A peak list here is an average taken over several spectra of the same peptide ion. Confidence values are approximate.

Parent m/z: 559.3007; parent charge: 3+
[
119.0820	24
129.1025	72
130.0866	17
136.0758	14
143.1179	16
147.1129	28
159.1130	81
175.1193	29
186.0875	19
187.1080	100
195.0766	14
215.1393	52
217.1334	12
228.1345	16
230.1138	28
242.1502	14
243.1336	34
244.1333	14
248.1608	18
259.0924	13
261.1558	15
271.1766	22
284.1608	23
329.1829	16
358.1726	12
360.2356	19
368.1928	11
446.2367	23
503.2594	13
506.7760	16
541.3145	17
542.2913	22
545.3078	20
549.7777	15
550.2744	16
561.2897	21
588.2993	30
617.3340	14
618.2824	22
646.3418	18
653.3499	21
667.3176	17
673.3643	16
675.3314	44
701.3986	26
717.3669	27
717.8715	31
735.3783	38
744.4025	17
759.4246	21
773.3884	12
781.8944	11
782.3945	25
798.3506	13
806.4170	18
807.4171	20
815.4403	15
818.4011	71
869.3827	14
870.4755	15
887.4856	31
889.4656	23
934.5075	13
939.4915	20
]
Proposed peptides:
1) GSRKSTPFAAQVAAER (very likely, 90%)
Calculated mass: 1674.8802 Da; Share of listed intensity explained: 9%; Protein match: Small ribosomal subunit protein uS11 (rpsK, P0A7R9); Order taken from the database: G1-T6, P7-F8, A13-E15
Identified fragments: y(1) (175.1193), y(4) (446.2367), y(5) (545.3078), y(6) (673.3643), y(7) (744.4025), y(8) (815.4403), b(6) (617.3340), y(3)-NH3 (358.1726)

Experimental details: Sampled organism(s): Escherichia coli. Precursor fragmentation: HCD.